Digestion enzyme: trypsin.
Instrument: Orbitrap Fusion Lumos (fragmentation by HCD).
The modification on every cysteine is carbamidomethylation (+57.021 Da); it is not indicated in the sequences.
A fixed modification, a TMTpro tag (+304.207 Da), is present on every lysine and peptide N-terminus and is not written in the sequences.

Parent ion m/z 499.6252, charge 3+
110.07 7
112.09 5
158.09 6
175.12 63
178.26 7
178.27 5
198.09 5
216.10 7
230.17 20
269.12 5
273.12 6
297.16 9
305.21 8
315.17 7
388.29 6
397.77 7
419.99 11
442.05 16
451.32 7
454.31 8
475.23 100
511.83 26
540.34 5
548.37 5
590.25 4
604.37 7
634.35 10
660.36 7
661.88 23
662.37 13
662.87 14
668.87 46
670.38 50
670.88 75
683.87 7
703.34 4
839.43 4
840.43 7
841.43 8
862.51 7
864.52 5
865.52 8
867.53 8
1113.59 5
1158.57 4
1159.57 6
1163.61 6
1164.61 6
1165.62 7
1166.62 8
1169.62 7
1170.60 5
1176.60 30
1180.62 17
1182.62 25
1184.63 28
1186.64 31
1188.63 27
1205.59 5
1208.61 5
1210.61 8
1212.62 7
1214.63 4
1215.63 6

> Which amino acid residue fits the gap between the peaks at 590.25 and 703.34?
With a residue mass of 113.08, leucine or isoleucine (L/I) matches the gap of 113.09.

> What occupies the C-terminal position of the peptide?
Arginine (R).

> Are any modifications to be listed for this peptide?
No, none to report.

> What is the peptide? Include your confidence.
GKLDGQDR, 90%

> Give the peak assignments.
175.12 -> y_1+ | 475.23 -> y_4+ | 590.25 -> y_5+ | 703.34 -> y_6+ | 397.77 -> b_2++ | 454.31 -> b_3++ | 511.83 -> b_4++ | 540.34 -> b_5++ | 604.37 -> b_6++ | 661.88 -> b_7++ | 158.09 -> y_1-NH3+ | 273.12 -> y_2-NH3+ | 112.09 -> Imm-R-NH3 | 305.21 -> whole tag

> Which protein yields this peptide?
NAD-dependent protein deacetylase sirtuin-3 (Sirt3, Q8R104), residues 327 to 334.

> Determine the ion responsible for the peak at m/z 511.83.
It is b_4++ at m/z 511.83: the first 4 residues (GKLD), charge 2+.

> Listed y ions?
y1, y4, y5 and y6.